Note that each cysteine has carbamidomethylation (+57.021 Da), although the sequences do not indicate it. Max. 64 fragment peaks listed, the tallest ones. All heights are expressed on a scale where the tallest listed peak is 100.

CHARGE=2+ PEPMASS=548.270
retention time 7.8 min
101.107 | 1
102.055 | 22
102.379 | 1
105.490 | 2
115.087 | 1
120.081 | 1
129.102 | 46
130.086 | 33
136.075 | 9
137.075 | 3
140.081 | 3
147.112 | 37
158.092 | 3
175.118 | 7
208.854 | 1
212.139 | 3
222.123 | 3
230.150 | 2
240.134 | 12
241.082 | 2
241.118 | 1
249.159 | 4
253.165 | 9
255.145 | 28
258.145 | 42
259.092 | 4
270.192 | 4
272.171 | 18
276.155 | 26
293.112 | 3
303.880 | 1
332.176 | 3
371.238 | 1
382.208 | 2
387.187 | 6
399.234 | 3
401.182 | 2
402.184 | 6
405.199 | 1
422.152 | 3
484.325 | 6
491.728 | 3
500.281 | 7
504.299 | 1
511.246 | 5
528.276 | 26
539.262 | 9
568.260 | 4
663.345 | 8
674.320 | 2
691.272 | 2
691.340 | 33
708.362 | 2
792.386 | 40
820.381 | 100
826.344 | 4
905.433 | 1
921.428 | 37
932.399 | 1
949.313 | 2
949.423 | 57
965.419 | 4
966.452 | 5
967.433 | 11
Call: IREEYEEK
Confidence: 0.99
Also possible: nothing close
Modifications: none; Calculated monoisotopic mass: 1094.5244 Da; Matched intensity: 82%; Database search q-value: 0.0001; Measured neutral mass: 1094.525 Da; Order taken from the database: none
Labelled peaks: 101.11 imm(K); 102.06 imm(E); 129.10 y1-H2O; 130.09 y1-NH3; 136.08 imm(Y); 147.11 y1; 241.08 internal EE-H2O; 253.17 b2-NH3; 258.15 y2-H2O; 259.09 internal EE; 270.19 b2; 276.16 y2; 293.11 internal EY; 371.24 a3; 382.21 b3-NH3; 387.19 y3-H2O; 399.23 b3; 402.18 b6-NH3 2+; 405.20 y3; 422.15 internal EEY; 491.73 y7 2+; 500.28 a4; 511.25 b4-NH3; 528.28 b4; 539.26 precursor-H2O 2+; 568.26 y4; 663.35 a5; 691.34 b5; 792.39 a6; 820.38 b6; 826.34 y6; 921.43 a7; 932.40 b7-NH3; 949.42 b7; 965.42 y7-NH3

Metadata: The sample material stems from Homo sapiens. The digesting enzyme was trypsin. Instrument = Q Exactive; fragmentation = HCD.